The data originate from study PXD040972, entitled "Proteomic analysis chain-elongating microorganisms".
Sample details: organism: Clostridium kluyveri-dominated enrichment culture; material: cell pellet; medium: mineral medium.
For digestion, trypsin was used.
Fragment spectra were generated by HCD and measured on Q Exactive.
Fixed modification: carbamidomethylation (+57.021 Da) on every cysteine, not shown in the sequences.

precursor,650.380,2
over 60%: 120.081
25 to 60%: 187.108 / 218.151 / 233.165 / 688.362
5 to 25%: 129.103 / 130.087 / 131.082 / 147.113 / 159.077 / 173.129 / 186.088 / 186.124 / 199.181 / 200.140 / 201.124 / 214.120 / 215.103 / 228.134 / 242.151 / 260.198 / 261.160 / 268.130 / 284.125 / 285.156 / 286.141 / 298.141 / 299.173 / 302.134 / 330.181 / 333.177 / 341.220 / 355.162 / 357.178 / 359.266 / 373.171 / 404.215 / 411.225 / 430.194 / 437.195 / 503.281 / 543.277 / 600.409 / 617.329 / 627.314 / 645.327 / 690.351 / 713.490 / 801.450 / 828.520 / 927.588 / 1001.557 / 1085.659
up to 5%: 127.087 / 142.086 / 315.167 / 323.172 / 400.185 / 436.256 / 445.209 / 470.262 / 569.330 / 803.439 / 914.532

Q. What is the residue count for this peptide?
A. 13 residues in total.

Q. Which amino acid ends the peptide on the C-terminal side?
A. Residue: lysine (K).

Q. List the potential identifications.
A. DVSAVDLGAIVIK
Conf.: firm, 99%

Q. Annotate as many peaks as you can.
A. 129.103 (y1-H2O), 130.087 (y1-NH3), 147.113 (y1), 187.108 (a2), 215.103 (b2), 242.151 (LGA internal), 260.198 (y2), 284.125 (b3-H2O), 286.141 (AVD internal), 302.134 (b3), 341.220 (GAIV internal), 355.162 (b4-H2O), 357.178 (DLGA internal), 359.266 (y3), 373.171 (b4), 600.409 (y6), 713.490 (y7), 828.520 (y8), 927.588 (y9), 1085.659 (y11)

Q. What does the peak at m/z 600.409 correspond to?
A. It is y6 at m/z 600.409: the last 6 residues (GAIVIK), charge 1+.